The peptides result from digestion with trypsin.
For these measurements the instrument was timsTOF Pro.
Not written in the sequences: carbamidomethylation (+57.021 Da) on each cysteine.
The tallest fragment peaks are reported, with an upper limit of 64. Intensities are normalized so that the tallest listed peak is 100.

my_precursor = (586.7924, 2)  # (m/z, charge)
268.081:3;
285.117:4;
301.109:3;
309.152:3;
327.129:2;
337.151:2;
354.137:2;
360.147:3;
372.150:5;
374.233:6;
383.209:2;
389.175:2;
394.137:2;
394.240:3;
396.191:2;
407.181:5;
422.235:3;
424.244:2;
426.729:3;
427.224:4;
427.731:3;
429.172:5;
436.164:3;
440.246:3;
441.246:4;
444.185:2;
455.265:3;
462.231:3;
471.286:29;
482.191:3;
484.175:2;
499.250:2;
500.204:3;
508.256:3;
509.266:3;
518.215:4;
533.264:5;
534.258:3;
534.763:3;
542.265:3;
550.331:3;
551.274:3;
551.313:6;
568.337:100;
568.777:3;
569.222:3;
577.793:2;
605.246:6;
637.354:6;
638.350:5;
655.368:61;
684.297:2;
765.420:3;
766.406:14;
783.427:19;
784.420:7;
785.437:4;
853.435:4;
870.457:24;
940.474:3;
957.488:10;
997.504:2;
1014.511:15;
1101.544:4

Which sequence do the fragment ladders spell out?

Neutral precursor mass: 1171.570 Da, from m/z 586.7924 at charge 2+.

y ladder from the C-terminus, baseline water + proton = 19.018:
y 374.233: +355.215 = an unassigned stretch
y 471.286: +97.053 = P
y 568.337: +97.051 = P
y 655.368: +87.031 = S
y 783.427: +128.059 = Q
y 870.457: +87.030 = S
y 957.488: +87.031 = S
y 1014.511: +57.023 = G
y 1101.544: +87.033 = S
The gap from the last y ion to the whole peptide (MH+) is 71.03, which corresponds to A

The b ladder begins at 1.007 (a proton) and is read from the N-terminus:
b 518.215: +517.208 = an unassigned stretch
b 605.246: +87.031 = S

From these steps alone: ASGSSQSPP[355.215].

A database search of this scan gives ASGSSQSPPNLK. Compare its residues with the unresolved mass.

355.215: NLK, 355.222 by calculation
Calculated mass 1171.583 Da; observed 1171.570 Da.

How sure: near certain
Identified fragments:
285.117  b4-H2O+
309.152  int. PPN
360.147  int. GSSQ
372.150  b5-H2O+
374.233  y3+
383.209  y7-H2O++
422.235  int. PPNL
426.729  y8-H2O++
427.224  y8-NH3++
471.286  y4+
499.250  y10-NH3++
500.204  b6-H2O+
518.215  b6+
542.265  y11-H2O++
551.274  y11++
551.313  y5-NH3+
568.337  y5+
577.793  precursor-H2O++
605.246  b7+
637.354  y6-H2O+
638.350  y6-NH3+
655.368  y6+
765.420  y7-H2O+
766.406  y7-NH3+
783.427  y7+
853.435  y8-NH3+
870.457  y8+
957.488  y9+
1014.511  y10+
1101.544  y11+